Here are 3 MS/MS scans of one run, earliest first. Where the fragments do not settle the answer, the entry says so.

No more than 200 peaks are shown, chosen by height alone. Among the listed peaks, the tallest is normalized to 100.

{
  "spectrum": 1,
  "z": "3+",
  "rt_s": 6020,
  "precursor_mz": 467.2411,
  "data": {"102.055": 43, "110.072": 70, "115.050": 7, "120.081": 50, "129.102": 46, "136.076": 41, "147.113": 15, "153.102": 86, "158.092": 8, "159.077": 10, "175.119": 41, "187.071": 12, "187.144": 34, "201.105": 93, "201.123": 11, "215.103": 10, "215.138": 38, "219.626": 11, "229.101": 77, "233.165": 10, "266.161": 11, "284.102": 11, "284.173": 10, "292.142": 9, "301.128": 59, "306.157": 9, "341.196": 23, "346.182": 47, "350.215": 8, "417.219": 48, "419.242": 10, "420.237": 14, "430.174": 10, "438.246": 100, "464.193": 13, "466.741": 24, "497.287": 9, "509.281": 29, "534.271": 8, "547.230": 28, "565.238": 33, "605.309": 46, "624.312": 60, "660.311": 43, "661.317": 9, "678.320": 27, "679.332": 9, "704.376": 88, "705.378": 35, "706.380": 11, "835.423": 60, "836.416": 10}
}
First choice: unidentified
Some peaks fit a peptide that may have been co-isolated: YHYTIVDAPGHK, charge 3, m/z 467.57; its peaks: y1 147.11, y2 284.17, b2 301.13, y3 341.20, y4 438.25, b3 464.19, y5 509.28, b4 565.24, y6 624.31, b5 678.32

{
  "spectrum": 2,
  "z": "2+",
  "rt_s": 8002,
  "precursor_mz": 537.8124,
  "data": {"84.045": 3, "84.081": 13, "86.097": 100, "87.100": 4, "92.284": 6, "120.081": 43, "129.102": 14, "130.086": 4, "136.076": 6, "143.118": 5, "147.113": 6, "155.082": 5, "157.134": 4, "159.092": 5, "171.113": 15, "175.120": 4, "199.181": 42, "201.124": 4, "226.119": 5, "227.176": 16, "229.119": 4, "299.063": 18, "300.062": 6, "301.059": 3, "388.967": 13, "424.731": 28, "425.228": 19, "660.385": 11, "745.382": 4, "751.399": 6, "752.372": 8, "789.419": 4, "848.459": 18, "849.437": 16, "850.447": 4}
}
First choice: none found

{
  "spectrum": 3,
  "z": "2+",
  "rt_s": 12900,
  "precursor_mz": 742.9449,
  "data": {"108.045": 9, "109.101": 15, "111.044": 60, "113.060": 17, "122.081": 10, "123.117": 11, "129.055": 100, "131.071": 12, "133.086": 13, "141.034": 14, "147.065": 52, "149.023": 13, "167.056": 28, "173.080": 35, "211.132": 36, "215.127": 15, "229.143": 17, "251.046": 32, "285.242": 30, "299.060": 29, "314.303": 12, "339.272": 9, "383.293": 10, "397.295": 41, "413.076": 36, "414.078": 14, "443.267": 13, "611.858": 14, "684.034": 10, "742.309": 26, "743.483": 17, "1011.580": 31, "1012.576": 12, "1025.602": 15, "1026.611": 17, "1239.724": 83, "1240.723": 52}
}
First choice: not identified

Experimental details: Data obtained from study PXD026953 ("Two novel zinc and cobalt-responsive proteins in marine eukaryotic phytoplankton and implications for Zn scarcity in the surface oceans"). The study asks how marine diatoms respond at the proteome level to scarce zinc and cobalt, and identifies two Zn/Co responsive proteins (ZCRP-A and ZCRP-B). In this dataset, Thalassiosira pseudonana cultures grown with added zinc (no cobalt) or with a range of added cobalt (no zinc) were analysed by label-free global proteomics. Proteins were subjected to digestion with trypsin. Acquisition was done on Q Exactive.